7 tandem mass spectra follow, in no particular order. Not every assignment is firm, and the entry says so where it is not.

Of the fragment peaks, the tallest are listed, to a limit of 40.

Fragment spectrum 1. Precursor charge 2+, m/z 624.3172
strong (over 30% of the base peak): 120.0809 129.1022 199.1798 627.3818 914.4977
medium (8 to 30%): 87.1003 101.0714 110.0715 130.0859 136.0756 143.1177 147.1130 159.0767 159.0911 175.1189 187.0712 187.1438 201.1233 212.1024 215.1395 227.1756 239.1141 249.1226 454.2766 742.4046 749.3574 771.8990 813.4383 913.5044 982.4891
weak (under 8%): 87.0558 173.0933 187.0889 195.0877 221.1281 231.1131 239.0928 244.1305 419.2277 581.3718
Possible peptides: {"DAFTADPT(fo)LLR": "85%", "anything else": "15%"}
Modifications: formylation on T8; Calculated monoisotopic mass: 1246.6194 Da
Fragment assignments:
mz,ion
175.1189,y1
627.3818,y5
742.4046,y6
813.4383,y7
914.4977,y8
187.0712,b2
159.0767,a2
120.0809,immonium F

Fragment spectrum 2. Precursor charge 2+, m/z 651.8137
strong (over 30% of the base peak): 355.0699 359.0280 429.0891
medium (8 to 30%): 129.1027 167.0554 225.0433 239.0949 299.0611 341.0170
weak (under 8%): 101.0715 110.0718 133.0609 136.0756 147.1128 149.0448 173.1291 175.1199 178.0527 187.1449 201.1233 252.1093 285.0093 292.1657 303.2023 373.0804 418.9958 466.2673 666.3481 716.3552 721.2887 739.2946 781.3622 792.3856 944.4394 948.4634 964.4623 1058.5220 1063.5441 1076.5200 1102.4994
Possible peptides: {"LSGTYDAEYK(fo)K": "40%", "anything else": "60%"}
Fragment assignments:
mz,ion
147.1128,y1
303.2023,y2
466.2673,y3
666.3481,y5
781.3622,y6
944.4394,y7
1102.4994,y9
201.1233,b2
129.1027,y1-18
173.1291,a2
136.0756,immonium Y

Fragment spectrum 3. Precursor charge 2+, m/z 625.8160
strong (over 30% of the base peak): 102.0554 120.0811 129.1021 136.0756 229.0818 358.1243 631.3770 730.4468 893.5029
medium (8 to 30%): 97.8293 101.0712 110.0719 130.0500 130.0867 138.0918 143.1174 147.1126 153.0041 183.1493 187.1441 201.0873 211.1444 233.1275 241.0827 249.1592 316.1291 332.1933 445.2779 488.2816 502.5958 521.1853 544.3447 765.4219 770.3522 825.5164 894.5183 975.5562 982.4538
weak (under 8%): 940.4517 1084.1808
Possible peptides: {"(fo)-AEEYVSVLGQK": "90%"}
Modifications: formylation on the N-terminus; Calculated monoisotopic mass: 1249.6190 Da
Fragment assignments:
mz,ion
147.1126,y1
332.1933,y3
445.2779,y4
544.3447,y5
631.3770,y6
730.4468,y7
893.5029,y8
229.0818,b2
358.1243,b3
521.1853,b4
129.1021,y1-18
130.0867,y1-17
201.0873,a2
101.0712,immonium Q
102.0554,immonium E
136.0756,immonium Y

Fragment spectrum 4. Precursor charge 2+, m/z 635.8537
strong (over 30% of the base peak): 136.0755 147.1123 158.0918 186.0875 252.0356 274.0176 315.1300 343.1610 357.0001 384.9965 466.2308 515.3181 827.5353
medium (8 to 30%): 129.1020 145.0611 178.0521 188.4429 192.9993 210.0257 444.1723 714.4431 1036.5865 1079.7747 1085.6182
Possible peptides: {"(cam)-GAEELAKPATVK": "55%", "anything else": "45%"}
Fragment assignments:
mz,ion
147.1123,y1
515.3181,y5
714.4431,y7
827.5353,y8
1085.6182,y10
186.0875,b2
315.1300,b3
444.1723,b4
129.1020,y1-18
158.0918,a2

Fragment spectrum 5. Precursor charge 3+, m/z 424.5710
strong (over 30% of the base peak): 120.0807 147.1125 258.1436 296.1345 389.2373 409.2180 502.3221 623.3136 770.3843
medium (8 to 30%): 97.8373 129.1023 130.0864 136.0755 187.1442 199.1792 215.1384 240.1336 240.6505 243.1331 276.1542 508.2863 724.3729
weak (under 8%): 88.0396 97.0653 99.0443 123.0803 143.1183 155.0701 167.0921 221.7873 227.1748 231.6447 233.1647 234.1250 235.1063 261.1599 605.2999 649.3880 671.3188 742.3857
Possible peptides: {"(cam)-THLVDFLLEK": "55%", "TH(cam)LVDFLLEK": "20%", "anything else": "25%"}
Localization is not certain.
Fragment assignments (top candidate):
mz,ion
147.1125,y1
276.1542,y2
389.2373,y3
502.3221,y4
649.3880,y5
296.1345,b2
409.2180,b3
508.2863,b4
623.3136,b5
770.3843,b6
129.1023,y1-18
130.0864,y1-17
258.1436,y2-18
605.2999,b5-18
742.3857,a6
199.1792,int LL-28
215.1384,int LE-28
227.1748,int LL
233.1647,int FL-28
243.1331,int LE
261.1599,int FL
88.0396,immonium D
120.0807,immonium F

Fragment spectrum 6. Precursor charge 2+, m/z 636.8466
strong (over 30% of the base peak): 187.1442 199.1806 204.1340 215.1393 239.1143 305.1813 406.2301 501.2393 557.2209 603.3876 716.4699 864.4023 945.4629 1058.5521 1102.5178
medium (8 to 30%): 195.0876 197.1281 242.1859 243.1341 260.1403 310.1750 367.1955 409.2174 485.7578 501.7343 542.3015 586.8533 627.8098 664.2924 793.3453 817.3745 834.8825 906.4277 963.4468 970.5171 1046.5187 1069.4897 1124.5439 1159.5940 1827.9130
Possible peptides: {"LTLKFIC[+47.9847]TTGK": "40%", "anything else": "60%"}
Fragment assignments:
mz,ion
204.1340,y2
305.1813,y3
406.2301,y4
557.2209,y5
817.3745,y7
945.4629,y8
1058.5521,y9
1159.5940,y10
215.1393,b2
603.3876,b5
716.4699,b6
197.1281,b2-18
187.1442,a2
242.1859,int LK

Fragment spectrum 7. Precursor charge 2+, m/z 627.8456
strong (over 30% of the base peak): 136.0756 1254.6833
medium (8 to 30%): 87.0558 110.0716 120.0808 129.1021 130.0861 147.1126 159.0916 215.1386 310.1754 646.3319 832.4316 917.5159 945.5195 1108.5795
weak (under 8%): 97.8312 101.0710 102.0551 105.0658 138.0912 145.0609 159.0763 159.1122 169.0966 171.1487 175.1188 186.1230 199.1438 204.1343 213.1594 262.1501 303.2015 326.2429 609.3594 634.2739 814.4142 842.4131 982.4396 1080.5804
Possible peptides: {"RIGFD(cam)VSLYK": "20%", "(cam)-RIGFDVSLYK": "15%", "anything else": "65%"}
Localization is not certain.
Fragment assignments (top candidate):
mz,ion
147.1126,y1
310.1754,y2
609.3594,y5
646.3319,b5
832.4316,b7
945.5195,b8
1108.5795,b9
129.1021,y1-18
130.0861,y1-17
1080.5804,y9-18
814.4142,b7-18
917.5159,a8
1254.6833,prec
120.0808,immonium F
136.0756,immonium Y

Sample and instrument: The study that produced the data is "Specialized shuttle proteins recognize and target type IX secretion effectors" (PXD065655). The material is from Flavobacterium johnsoniae. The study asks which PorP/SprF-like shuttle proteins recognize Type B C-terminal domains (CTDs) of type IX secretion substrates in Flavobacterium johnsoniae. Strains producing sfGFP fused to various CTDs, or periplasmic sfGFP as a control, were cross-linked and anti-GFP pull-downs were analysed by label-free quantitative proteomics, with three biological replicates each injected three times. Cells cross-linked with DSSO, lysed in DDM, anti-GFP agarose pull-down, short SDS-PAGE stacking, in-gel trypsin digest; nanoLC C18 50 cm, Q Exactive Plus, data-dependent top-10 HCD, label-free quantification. The protease used was trypsin. The measurements were made on Q Exactive Plus. Fragment m/z values are singly charged equivalents where a charge could be assigned, and as recorded otherwise.